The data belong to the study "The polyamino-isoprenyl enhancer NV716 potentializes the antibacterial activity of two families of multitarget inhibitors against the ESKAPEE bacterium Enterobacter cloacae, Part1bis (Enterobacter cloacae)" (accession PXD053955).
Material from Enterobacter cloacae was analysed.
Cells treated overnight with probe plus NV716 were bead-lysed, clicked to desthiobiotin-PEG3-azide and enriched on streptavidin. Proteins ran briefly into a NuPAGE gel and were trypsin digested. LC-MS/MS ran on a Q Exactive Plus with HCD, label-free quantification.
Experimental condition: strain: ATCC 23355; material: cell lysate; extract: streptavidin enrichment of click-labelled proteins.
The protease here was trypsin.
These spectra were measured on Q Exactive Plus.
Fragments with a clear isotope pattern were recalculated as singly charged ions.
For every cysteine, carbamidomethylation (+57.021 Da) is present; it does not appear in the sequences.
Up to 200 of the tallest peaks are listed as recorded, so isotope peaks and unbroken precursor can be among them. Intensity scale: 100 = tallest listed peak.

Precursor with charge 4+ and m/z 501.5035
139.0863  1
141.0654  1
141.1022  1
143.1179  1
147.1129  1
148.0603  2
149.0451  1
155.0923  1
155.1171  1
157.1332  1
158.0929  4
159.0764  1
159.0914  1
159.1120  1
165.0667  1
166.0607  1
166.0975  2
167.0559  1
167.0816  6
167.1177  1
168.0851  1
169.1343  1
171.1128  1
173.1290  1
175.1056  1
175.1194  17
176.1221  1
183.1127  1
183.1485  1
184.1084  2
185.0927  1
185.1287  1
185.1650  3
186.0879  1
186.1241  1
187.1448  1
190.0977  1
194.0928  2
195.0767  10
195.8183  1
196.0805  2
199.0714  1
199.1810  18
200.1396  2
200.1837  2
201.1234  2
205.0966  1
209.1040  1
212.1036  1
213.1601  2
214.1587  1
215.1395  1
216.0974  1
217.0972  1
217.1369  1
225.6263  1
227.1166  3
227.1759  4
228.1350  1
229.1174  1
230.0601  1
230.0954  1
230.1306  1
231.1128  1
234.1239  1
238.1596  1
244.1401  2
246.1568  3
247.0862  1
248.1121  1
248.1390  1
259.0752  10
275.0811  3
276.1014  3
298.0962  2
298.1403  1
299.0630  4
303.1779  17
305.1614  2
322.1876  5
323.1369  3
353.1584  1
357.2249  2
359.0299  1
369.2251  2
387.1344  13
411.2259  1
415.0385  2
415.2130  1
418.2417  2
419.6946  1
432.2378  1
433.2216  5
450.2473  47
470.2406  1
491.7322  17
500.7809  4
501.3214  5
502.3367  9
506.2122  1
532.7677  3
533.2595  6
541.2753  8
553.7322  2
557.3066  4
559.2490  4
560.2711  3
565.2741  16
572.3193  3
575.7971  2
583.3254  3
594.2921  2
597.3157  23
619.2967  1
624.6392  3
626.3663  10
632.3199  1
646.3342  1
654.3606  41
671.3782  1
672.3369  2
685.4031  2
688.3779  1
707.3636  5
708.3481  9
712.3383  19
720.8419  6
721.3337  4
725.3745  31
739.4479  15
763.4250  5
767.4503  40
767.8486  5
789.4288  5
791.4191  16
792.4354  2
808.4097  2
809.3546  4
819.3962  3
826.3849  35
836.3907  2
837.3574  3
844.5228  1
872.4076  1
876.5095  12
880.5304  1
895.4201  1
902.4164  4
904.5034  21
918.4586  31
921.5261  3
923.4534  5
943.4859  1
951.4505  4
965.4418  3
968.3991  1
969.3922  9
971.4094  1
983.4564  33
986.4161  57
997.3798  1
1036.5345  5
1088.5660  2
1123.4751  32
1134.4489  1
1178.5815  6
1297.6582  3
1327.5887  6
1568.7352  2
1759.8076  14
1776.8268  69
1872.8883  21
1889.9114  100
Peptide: ILSRPEALHCNFDQFR
Probability correct: 0.99
Modified residues: only the fixed ones | Elemental formula: C88H135N27O25S | Monoisotopic mass: 2001.9843 Da | Intensity explained: 46% | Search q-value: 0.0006 | Residues the ladder does not order: S3-L8
Marked peaks: 157.1332 -> AL-CO internal, 158.0929 -> y1-NH3, 173.1290 -> LS-CO internal, 175.1194 -> y1, 176.1221 -> y1 M+1, 183.1127 -> LS-H2O internal, 185.1287 -> AL internal, 199.1810 -> a2, 200.1837 -> a2 M+1, 201.1234 -> LS internal, 225.6263 -> y3++, 227.1759 -> b2, 244.1401 -> SR internal, 247.0862 -> CN-CO internal, 275.0811 -> CN internal, 298.0962 -> HC internal, 298.1403 -> PEA internal, 305.1614 -> y2-NH3, 322.1876 -> y2, 357.2249 -> LSR internal, 411.2259 -> PEAL internal, 432.2378 -> y3-H2O, 433.2216 -> y3-NH3, 450.2473 -> y3, 553.7322 -> y8-NH3++, 565.2741 -> y4, 646.3342 -> b11++, 712.3383 -> y5, 809.3546 -> y6-NH3, 826.3849 -> y6, 836.3907 -> y13-H2O++, 880.5304 -> b8, 968.3991 -> y7-H2O, 969.3922 -> y7-NH3, 986.4161 -> y7, 1123.4751 -> y8, 1759.8076 -> y14-NH3, 1776.8268 -> y14, 1872.8883 -> y15-NH3, 1889.9114 -> y15